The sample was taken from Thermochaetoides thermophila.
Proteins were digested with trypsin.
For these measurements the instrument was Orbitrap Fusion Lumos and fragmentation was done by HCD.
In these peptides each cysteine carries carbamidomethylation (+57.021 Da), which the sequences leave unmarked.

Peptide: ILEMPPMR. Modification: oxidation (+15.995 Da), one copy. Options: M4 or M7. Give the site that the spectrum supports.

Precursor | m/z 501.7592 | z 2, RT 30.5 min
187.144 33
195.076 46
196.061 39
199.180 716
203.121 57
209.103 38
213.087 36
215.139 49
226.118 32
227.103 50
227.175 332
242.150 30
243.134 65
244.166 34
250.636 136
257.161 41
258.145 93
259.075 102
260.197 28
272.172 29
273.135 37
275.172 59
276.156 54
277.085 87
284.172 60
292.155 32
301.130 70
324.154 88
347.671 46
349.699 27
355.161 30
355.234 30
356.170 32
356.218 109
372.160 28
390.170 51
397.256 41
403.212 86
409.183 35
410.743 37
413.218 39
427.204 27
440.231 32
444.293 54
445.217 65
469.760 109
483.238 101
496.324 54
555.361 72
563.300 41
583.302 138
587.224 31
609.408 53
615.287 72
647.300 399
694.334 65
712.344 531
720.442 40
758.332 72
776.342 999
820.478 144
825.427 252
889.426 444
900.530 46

Answer: M4 (ILEM(+15.99)PPMR). The evidence from y4++ at 250.636 and y3 at 403.212 fits M4 and not M7.

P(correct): 98%
Assignments:
  199.180 a2
  215.139 internal-LE-CO
  227.175 b2
  243.134 internal-LE
  250.636 y4++
  259.075 internal-EM(+15.99)-H2O
  277.085 internal-EM(+15.99)
  292.155 y5-CH4SO++
  324.154 y5++
  356.218 b3
  372.160 internal-LEM(+15.99)-H2O
  390.170 internal-LEM(+15.99)
  403.212 y3
  413.218 y7-CH4SO++
  445.217 y7++
  469.760 precursor-CH4SO++
  483.238 y4-NH3
  583.302 y5-CH4SO
  647.300 y5
  712.344 y6-CH4SO
  758.332 y6-H2O
  776.342 y6
  825.427 y7-CH4SO
  889.426 y7